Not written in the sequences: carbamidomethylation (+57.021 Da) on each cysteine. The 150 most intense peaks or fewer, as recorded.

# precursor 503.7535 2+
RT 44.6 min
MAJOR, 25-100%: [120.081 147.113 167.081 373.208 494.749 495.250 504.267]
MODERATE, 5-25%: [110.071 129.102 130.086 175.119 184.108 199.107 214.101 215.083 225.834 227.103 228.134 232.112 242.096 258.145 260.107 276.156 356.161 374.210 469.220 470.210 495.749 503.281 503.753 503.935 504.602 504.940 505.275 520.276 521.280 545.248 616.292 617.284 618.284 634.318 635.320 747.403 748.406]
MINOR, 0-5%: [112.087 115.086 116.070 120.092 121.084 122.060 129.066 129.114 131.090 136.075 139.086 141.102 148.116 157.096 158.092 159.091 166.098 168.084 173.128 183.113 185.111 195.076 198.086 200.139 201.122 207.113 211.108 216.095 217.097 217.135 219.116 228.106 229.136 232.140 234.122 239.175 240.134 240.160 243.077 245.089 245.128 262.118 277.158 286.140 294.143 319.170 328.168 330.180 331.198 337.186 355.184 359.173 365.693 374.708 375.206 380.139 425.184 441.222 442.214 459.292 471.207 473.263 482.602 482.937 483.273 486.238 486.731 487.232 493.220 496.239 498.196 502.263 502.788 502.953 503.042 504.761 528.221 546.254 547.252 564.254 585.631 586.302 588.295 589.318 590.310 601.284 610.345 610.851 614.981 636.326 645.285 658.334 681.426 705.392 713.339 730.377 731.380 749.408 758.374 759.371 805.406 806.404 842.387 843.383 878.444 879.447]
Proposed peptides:
- QMLNFPEK (confidence 99%)
Molecular formula: C45H71N11O13S
Calculated monoisotopic mass: 1005.4954 Da
Mass error: -2.9 ppm
Explained intensity: 62%
Bond coverage: 7 of 7
Protein's organism: Homo sapiens
Residues whose order the peaks leave open: none
Annotation: 120.081 -> imm F, 121.084 -> imm F isotope, 129.102 -> y1-H2O, 130.086 -> y1-NH3, 131.090 -> y1-NH3 isotope, 147.113 -> y1, 148.116 -> y1 isotope, 199.107 -> int(PE-CO), 200.139 -> int(LN-CO), 217.135 -> int(FP-CO), 227.103 -> int(PE), 228.106 -> int(PE) isotope, 228.134 -> int(LN), 229.136 -> int(LN) isotope, 232.112 -> a2, 234.122 -> int(NF-CO), 242.096 -> b2-H2O, 243.077 -> b2-NH3, 245.128 -> int(FP), 258.145 -> y2-H2O, 260.107 -> b2, 262.118 -> int(NF), 276.156 -> y2, 277.158 -> y2 isotope, 356.161 -> b3-NH3, 359.173 -> int(MLN), 365.693 -> y6-NH3^2, 373.208 -> y3, 374.210 -> y3 isotope, 469.220 -> b4-H2O, 470.210 -> b4-NH3, 494.749 -> precursor-H2O^2, 495.250 -> precursor-H2O^2 isotope, 495.749 -> precursor-H2O^2 2nd isotope, 502.263 -> y4-H2O, 503.753 -> precursor^2, 520.276 -> y4, 521.280 -> y4 isotope, 616.292 -> b5-H2O, 634.318 -> y5, 635.320 -> y5 isotope, 636.326 -> y5 2nd isotope, 713.339 -> b6-H2O, 730.377 -> y6-NH3, 731.380 -> y6-NH3 isotope, 747.403 -> y6, 748.406 -> y6 isotope, 749.408 -> y6 2nd isotope, 842.387 -> b7-H2O, 843.383 -> b7-H2O isotope, 878.444 -> y7, 879.447 -> y7 isotope

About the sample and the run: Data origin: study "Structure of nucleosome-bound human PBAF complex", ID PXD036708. In terms of species, the sample is from Homo sapiens. Recorded for this sample: strain: Expi293F; material: purified recombinant PBAF complex bound to acetylated nucleosome; treatment: DSS cross-linking with ADP-BeF3. Proteolysis: trypsin. Instrument = Q Exactive; fragmentation = HCD.